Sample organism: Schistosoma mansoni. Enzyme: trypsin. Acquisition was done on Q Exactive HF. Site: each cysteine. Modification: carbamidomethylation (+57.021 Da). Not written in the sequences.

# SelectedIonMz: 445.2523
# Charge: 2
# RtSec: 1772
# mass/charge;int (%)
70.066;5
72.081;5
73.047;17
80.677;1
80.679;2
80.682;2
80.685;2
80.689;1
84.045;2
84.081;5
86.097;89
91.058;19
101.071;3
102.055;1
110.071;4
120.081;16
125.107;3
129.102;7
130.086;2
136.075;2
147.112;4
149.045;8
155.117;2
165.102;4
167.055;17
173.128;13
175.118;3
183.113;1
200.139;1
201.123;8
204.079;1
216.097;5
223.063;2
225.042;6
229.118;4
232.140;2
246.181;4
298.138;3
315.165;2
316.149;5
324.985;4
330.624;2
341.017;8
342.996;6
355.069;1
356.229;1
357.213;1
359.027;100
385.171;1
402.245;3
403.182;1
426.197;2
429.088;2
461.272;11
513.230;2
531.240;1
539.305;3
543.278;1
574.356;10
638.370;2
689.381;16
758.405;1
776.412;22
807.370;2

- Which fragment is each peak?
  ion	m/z
imm(V)	72.081
imm(Q-NH3)	84.045
imm(K-NH3)	84.081
imm(L/I)	86.097
imm(Q)	101.071
y1-H2O	129.102
y1-NH3	130.086
y1	147.112
a2	173.128
b2-H2O	183.113
b2	201.123
SQ internal	216.097
DL internal	229.118
y2	246.181
b3-H2O	298.138
SQV internal	315.165
b3	316.149
y3-H2O	356.229
y3-NH3	357.213
SDLS internal	403.182
y4	461.272
y5	574.356
y6	689.381
y7-H2O	758.405
y7	776.412

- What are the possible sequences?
  1. LSDLSQVK: 0.99

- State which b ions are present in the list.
  b2 and b3.

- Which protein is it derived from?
  Glycine cleavage system H protein (A0A3Q0KRX6), residues 130 to 137.

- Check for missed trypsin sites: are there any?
  None present.